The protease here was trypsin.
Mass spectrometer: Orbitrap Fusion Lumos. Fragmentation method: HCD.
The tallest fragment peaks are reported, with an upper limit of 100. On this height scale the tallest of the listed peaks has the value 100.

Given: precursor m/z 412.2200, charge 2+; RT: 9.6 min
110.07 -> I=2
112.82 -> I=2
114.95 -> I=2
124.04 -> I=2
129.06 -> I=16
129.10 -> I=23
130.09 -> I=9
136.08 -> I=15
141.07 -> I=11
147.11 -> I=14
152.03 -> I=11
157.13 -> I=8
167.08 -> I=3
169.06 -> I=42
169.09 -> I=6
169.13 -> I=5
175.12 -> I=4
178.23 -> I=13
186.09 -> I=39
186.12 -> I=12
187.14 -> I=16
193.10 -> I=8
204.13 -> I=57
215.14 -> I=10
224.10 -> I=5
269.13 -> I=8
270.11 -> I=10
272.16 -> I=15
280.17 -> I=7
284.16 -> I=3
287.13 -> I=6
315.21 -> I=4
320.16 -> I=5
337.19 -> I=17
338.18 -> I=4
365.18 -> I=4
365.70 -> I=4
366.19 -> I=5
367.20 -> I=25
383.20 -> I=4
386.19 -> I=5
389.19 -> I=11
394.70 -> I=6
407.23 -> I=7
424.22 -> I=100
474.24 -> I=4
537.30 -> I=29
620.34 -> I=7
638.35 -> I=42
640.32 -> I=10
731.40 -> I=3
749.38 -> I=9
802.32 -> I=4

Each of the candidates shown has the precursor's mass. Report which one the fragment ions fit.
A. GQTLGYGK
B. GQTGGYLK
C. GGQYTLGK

A, sequence GQTLGYGK. Compare the matched b and y ions: 8 for A, 5 for B and 2 for C.

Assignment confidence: 0.99
Interpreted peaks: {"y1-H2O": 129.10, "y1-NH3": 130.09, "Y immonium": 136.08, "y1": 147.11, "b2-NH3": 169.06, "b2": 186.09, "y2-H2O": 186.12, "internal TL-CO": 187.14, "y2": 204.13, "internal TL": 215.14, "b3-H2O": 269.13, "b3-NH3": 270.11, "internal TLG": 272.16, "b3": 287.13, "y3": 367.20, "b4-NH3": 383.20, "y4": 424.22, "y5": 537.30, "y6-H2O": 620.34, "y6": 638.35, "y7-NH3": 749.38}